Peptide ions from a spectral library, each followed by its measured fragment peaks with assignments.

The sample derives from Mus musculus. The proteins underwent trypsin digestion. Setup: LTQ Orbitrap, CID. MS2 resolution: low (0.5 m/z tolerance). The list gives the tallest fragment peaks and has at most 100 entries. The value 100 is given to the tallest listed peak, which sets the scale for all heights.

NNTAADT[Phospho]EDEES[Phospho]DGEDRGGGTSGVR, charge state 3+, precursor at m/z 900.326
- 312.20 <4%>
- 438.12 <2%>
- 442.20 <2%>
- 538.39 <3%>
- 568.41 <2%>
- 570.25 <3%>
- 574.26 <12%> = y12(2+)
- 574.91 <2%>
- 587.19 <3%> = b6
- 631.85 <7%> = y13(2+)
- 666.23 <2%>
- 690.62 <3%>
- 715.39 <4%> = y14(2+)
- 720.50 <2%>
- 722.09 <2%>
- 731.07 <2%>
- 734.62 <5%>
- 743.20 <3%>
- 744.46 <2%>
- 780.17 <9%> = y15(2+)
- 784.75 <2%>
- 786.05 <4%>
- 791.14 <2%>
- 795.54 <5%>
- 799.32 <2%> = b8-H3PO4
- 799.97 <2%>
- 802.42 <8%>
- 803.58 <2%>
- 804.39 <2%>
- 818.54 <5%>
- 820.61 <2%>
- 824.30 <4%>
- 824.95 <2%>
- 827.56 <3%>
- 829.77 <7%>
- 833.16 <3%>
- 835.32 <9%> = y16-H2O(2+)
- 842.43 <10%>
- 843.23 <3%>
- 843.97 <5%>
- 844.60 <2%>
- 847.48 <2%>
- 849.92 <4%>
- 850.62 <2%>
- 851.68 <17%>
- 852.99 <6%>
- 856.13 <11%>
- 856.84 <2%>
- 861.57 <21%>
- 862.19 <63%> = y24(3+)
- 867.96 <100%> = precursor-H3PO4(3+)
- 875.88 <5%>
- 877.11 <5%>
- 879.85 <10%>
- 882.36 <6%>
- 883.18 <10%>
- 888.52 <12%>
- 889.13 <8%>
- 891.26 <2%>
- 956.23 <3%>
- 957.34 <6%>
- 959.29 <4%>
- 966.46 <2%>
- 979.89 <2%>
- 999.71 <3%>
- 1007.84 <5%>
- 1009.19 <3%>
- 1013.91 <3%>
- 1016.86 <3%>
- 1047.43 <2%>
- 1052.25 <2%>
- 1053.14 <3%>
- 1057.08 <9%> = y19(2+)
- 1063.39 <2%>
- 1065.59 <12%> = y20-H3PO4(2+)
- 1090.67 <2%>
- 1092.12 <2%>
- 1096.57 <3%>
- 1100.85 <16%> = y21-H3PO4(2+)
- 1101.96 <2%>
- 1106.49 <2%>
- 1114.47 <15%> = y20(2+)
- 1115.28 <3%>
- 1136.64 <9%>
- 1141.18 <5%>
- 1149.94 <38%> = y21(2+)
- 1150.78 <6%>
- 1160.66 <2%>
- 1177.10 <5%>
- 1185.56 <27%> = y22(2+)
- 1186.55 <2%>
- 1187.38 <3%>
- 1188.02 <5%>
- 1224.49 <2%>
- 1227.00 <3%>
- 1227.64 <3%>
- 1236.09 <13%> = y23(2+)
- 1236.91 <4%>
- 1269.99 <2%>
- 1276.46 <2%>
P(correct): 0.98